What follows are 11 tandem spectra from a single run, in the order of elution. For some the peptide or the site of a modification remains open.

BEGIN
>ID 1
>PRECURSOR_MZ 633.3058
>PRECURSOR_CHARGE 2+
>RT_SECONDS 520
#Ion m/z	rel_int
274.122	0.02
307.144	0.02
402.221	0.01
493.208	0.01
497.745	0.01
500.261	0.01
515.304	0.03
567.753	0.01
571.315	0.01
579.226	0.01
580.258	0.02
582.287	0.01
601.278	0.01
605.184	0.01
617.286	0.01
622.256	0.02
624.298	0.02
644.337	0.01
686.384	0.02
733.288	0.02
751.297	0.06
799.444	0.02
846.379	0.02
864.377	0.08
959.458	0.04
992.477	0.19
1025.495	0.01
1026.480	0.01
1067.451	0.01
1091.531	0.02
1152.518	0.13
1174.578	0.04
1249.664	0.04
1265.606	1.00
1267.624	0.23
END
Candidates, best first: {"RAGQSVSLC[Carbamidomethyl]C[Carbamidomethyl]K": 0.80}
Measured neutral mass: 1264.597 Da
Ions assigned: parent at 1265.61 | y2 at 307.14 | y4 at 580.26 | b8 at 799.44 | parent-H2O^2+ at 624.30 | b5 at 500.26
Another precursor seems to contribute: LC[Carbamidomethyl]KIEEADC[Carbamidomethyl]K (2+), giving b2 at 274.12 | b3 at 402.22 | y4 at 493.21 | b4 at 515.30 | y6 at 751.30 | y7 at 864.38 | b8 at 959.46 | y8 at 992.48

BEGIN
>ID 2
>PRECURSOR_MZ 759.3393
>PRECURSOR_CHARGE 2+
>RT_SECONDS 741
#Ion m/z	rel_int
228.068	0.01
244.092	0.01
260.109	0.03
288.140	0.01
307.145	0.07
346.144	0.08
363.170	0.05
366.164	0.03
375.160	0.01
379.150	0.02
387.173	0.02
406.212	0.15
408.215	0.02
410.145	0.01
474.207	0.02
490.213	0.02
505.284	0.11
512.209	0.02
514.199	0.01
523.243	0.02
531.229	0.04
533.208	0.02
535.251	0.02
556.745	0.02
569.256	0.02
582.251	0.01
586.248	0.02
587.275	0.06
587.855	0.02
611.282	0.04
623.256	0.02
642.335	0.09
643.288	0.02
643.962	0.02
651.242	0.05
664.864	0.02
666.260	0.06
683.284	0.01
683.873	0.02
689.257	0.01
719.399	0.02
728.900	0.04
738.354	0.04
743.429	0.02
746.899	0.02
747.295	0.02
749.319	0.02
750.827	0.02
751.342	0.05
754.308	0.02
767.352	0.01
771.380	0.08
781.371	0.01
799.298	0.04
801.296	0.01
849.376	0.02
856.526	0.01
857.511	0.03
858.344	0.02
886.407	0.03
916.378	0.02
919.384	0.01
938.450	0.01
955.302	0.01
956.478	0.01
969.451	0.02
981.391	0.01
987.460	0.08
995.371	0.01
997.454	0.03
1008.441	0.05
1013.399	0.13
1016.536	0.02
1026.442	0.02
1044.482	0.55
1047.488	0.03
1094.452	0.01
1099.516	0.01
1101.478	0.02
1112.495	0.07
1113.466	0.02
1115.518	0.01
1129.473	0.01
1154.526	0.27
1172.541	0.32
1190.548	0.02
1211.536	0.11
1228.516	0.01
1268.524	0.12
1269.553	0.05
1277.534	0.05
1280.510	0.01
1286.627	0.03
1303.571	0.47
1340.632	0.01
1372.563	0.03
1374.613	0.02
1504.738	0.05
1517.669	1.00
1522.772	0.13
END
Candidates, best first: {"DVMQGTDEHVVC[Carbamidomethyl]K": 0.99}
Bond coverage: 10 of 12 | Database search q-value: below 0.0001 | Protein's organism: Homo sapiens | Measured neutral mass: 1516.664 Da
Ions assigned: parent at 1517.67 | y9 at 1044.48 | y11 at 1303.57 | y10 at 1172.54 | y10-H2O at 1154.53 | y3 at 406.21 | b9 at 1013.40 | b11 at 1211.54 | y4 at 505.28 | y5 at 642.34 | y6 at 771.38 | b3 at 346.14 | y8 at 987.46 | y2 at 307.15 | b5 at 531.23 | y7 at 886.41 | MQ internal at 260.11 | y8-H2O at 969.45 | b4 at 474.21 | b10^2+ at 556.75 | parent-NH3^2+ at 750.83 | b7 at 747.30 | y11-H2O^2+ at 643.29 | b8-H2O at 858.34 | b5-NH3 at 514.20 | b10-H2O at 1094.45 | b9-H2O at 995.37

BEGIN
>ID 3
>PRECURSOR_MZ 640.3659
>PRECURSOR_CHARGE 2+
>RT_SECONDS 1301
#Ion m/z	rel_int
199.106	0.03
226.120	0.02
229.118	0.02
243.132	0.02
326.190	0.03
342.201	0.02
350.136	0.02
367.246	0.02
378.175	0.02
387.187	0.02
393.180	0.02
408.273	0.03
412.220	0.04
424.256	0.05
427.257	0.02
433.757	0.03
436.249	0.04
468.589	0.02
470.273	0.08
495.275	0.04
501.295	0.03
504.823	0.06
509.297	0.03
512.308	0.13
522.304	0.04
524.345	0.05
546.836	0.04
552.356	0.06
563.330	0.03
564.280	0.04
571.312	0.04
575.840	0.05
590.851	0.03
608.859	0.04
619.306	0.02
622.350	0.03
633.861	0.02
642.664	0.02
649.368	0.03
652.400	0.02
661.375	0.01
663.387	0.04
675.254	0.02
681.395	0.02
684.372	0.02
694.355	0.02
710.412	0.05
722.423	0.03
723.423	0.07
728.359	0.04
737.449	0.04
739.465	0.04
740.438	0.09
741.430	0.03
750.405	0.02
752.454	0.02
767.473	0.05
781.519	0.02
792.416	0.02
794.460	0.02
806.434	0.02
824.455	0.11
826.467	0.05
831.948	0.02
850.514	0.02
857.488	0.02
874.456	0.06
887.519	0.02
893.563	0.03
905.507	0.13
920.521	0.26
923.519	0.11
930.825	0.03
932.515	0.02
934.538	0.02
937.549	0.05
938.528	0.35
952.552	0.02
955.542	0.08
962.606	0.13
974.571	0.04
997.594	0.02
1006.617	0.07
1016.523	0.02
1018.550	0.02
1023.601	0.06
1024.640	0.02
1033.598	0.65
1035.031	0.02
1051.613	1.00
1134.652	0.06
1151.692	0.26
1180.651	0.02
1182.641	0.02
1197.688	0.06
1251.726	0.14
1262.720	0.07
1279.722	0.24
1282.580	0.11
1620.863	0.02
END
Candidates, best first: unidentified
Measured neutral mass: 1278.717 Da

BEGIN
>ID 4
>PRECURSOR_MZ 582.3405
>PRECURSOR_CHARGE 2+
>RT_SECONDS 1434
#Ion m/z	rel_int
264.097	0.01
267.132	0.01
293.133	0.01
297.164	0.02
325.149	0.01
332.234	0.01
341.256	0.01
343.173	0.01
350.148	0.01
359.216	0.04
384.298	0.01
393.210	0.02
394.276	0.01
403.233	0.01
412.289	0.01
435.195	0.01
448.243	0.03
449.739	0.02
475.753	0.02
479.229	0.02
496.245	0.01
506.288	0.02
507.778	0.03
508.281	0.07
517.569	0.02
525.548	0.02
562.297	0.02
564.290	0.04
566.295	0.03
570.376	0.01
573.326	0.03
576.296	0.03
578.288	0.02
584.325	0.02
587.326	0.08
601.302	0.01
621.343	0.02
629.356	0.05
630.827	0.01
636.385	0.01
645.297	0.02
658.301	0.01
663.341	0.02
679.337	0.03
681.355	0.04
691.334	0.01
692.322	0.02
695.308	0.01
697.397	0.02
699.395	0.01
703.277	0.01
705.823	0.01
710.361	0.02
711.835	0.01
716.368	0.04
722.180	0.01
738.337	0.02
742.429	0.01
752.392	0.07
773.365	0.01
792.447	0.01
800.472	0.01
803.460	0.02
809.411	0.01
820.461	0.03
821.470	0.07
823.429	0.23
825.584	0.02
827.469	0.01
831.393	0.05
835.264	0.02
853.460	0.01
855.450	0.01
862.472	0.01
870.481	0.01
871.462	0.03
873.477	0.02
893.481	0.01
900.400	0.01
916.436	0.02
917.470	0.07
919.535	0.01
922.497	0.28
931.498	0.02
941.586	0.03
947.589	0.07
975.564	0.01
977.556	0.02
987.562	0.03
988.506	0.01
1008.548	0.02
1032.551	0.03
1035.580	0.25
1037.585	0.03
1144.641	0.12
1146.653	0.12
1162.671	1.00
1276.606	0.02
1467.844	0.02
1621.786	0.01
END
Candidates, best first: no confident match
Measured neutral mass: 1162.666 Da

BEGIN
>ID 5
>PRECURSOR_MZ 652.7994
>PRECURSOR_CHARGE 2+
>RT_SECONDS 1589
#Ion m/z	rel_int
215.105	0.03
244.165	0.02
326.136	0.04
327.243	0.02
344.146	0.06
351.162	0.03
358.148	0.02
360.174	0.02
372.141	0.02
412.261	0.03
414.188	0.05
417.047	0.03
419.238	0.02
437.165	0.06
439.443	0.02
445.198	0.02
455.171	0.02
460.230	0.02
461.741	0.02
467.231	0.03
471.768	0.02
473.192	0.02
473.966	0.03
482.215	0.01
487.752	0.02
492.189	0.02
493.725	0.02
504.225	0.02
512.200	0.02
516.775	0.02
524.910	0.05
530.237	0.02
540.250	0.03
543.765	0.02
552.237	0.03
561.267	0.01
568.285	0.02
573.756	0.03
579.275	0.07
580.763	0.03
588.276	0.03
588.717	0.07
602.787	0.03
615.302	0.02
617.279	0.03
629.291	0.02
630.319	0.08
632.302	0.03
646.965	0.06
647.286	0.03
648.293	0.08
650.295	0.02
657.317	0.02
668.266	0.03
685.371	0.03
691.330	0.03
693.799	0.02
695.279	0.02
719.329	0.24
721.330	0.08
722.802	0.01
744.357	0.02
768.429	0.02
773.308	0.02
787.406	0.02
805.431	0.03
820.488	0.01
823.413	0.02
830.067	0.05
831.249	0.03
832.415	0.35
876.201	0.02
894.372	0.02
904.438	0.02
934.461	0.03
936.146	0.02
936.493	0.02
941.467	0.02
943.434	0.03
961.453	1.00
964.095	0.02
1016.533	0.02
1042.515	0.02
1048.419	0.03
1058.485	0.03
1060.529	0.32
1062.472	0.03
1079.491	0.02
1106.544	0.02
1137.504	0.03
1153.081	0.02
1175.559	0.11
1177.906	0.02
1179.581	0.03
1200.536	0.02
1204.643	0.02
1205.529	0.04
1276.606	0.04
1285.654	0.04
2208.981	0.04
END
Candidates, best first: not identified
Measured neutral mass: 1303.584 Da

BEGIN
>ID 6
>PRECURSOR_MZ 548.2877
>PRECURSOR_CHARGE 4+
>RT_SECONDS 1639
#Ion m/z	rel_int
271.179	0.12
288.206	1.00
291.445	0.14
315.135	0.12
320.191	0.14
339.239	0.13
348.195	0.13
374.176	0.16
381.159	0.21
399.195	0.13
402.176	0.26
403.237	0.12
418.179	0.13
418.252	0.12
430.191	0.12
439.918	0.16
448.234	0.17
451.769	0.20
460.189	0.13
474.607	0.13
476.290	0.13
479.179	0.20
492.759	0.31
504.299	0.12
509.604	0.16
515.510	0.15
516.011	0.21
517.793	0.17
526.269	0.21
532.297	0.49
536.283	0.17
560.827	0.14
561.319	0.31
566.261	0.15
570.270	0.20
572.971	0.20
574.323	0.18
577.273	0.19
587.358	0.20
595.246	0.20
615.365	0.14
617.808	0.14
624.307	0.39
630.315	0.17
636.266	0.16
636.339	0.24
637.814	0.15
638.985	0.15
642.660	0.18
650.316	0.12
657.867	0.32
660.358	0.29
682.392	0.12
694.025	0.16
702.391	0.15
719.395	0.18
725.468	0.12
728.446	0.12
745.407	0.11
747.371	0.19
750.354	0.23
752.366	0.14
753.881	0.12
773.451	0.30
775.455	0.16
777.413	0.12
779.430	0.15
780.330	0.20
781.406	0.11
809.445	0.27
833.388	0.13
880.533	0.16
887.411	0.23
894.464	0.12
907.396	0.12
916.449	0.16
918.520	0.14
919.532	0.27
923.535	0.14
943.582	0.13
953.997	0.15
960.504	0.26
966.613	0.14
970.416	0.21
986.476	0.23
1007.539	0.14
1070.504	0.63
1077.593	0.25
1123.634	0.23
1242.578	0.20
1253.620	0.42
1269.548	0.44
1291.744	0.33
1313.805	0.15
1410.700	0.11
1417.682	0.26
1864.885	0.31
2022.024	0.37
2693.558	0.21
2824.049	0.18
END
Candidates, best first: {"LGPHAGDVEGHLSFLEKDLR": 0.90}
Bond coverage: 8 of 19 | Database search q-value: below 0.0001 | Protein's organism: Homo sapiens | Measured neutral mass: 2189.122 Da
Ions assigned: y2 at 288.21 | b11 at 1070.50 | y11^2+ at 657.87 | y6 at 773.45 | y5 at 660.36 | b14 at 1417.68 | b8 at 747.37 | y9^2+ at 560.83 | y8 at 1007.54 | y3 at 403.24 | b17^2+ at 894.46 | y2-NH3 at 271.18

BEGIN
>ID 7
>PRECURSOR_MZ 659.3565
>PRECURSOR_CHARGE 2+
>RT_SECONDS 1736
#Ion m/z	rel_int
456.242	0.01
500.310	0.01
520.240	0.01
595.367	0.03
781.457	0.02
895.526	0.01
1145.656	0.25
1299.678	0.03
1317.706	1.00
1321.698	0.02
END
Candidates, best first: {"GDFSLWLRPAR": 0.60}
Measured neutral mass: 1316.698 Da
Ions assigned: parent at 1317.71 | y9 at 1145.66 | y5-NH3 at 595.37 | y6-NH3 at 781.46 | b5 at 520.24

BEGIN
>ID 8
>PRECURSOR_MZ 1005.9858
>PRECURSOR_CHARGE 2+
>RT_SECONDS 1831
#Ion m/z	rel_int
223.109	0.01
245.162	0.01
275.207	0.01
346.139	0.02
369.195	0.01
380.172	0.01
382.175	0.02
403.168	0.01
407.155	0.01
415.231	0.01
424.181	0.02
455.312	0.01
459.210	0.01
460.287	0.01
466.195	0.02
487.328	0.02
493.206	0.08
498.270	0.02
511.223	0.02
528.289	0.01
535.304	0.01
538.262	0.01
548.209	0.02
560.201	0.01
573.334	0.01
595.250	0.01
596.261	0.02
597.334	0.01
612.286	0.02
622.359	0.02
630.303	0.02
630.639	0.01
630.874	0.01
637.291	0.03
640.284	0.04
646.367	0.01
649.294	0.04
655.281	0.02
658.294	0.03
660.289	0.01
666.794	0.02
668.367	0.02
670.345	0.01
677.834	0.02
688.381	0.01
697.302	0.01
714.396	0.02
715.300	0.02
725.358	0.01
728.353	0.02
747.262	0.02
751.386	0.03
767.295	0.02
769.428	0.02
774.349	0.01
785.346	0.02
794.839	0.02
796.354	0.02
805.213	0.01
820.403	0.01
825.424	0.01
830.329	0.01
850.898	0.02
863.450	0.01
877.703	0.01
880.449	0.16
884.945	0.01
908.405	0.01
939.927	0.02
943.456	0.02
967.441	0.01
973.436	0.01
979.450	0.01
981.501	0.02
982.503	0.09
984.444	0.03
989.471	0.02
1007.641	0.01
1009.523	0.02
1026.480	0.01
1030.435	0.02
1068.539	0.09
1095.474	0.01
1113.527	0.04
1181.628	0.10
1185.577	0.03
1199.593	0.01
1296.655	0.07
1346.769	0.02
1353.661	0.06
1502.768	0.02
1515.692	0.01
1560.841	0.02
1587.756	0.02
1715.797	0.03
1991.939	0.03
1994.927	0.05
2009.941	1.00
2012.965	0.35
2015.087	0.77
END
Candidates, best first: unidentified
Measured neutral mass: 2009.957 Da

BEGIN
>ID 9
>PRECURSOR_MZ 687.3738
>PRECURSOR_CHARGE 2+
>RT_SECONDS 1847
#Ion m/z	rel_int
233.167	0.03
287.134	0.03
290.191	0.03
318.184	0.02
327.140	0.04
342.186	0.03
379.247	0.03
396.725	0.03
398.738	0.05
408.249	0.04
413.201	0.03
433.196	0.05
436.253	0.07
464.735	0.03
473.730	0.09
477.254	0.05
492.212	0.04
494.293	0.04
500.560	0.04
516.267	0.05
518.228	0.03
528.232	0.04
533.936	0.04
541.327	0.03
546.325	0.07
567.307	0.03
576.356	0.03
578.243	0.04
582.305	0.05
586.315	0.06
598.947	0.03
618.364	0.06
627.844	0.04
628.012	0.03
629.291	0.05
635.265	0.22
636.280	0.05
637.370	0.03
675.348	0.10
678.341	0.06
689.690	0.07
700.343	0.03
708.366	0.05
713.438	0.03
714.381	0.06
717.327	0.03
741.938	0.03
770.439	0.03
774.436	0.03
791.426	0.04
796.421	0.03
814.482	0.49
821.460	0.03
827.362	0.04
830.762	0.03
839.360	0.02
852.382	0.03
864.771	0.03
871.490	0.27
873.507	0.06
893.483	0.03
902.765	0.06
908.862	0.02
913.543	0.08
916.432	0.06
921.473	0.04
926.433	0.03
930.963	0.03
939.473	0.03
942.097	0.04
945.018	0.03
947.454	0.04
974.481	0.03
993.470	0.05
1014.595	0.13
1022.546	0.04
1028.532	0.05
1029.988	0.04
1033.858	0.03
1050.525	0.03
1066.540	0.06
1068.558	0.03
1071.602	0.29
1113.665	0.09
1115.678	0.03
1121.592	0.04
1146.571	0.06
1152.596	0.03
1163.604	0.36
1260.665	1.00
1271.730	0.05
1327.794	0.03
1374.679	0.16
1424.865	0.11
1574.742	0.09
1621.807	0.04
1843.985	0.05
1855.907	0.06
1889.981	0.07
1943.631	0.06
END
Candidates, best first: {"IPPGAFSELSSLR": 0.90}
Bond coverage: 5 of 12 | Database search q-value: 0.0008 | Protein's organism: Homo sapiens | Measured neutral mass: 1372.733 Da
Ions assigned: y12 at 1260.67 | y11 at 1163.60 | b5 at 436.25 | y10 at 1066.54 | y11-NH3 at 1146.57 | y11^2+ at 582.31 | y7 at 791.43 | y8-NH3 at 921.47 | b3-H2O at 290.19

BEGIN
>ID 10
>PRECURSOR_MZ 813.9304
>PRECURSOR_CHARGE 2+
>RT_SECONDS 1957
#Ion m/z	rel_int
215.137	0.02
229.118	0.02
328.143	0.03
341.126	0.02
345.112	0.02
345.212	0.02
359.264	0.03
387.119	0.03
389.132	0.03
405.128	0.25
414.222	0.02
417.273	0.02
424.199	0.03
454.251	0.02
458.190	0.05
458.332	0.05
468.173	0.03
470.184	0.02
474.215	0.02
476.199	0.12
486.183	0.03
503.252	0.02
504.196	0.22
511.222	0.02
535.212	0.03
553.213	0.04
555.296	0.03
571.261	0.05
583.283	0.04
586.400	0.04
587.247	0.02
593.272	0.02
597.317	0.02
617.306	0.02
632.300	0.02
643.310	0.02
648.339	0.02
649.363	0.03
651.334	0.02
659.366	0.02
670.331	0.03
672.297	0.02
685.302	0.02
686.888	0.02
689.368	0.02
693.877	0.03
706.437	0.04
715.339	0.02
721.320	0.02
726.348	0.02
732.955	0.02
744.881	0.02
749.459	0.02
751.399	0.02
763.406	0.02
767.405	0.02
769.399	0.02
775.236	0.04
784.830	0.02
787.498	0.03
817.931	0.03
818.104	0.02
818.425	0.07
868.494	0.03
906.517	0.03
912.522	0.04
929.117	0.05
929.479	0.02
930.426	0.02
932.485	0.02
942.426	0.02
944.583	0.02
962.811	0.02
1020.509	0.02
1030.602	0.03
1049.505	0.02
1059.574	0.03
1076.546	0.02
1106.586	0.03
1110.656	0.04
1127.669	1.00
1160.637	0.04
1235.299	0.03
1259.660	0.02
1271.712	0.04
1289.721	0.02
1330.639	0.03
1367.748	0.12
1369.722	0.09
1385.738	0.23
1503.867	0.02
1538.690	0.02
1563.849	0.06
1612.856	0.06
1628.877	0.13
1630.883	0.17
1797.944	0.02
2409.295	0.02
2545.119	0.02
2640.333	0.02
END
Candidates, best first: no reliable match
Measured neutral mass: 1625.846 Da

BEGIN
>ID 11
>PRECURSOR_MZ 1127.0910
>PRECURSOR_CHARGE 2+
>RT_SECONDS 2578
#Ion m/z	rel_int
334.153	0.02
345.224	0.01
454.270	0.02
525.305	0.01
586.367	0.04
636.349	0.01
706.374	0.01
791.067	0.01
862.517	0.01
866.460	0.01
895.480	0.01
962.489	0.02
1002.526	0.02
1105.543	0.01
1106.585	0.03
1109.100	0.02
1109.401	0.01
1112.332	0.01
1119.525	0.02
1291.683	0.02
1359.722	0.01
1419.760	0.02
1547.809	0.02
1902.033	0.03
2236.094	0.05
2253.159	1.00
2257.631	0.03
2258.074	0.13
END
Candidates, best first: {"YSTIGLAQQWDQLYQLGLR": 0.90}
Bond coverage: 8 of 18 | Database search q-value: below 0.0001 | Protein's organism: Homo sapiens | Measured neutral mass: 2252.167 Da
Ions assigned: parent at 2253.16 | y5 at 586.37 | y16 at 1902.03 | y11 at 1419.76 | y10 at 1291.68 | b9 at 962.49 | y12 at 1547.81 | y3 at 345.22 | b7 at 706.37 | y7 at 862.52 | y14^2+ at 866.46

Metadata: Organism(s): Homo sapiens. Proteins were digested with trypsin. Recorded on maXis.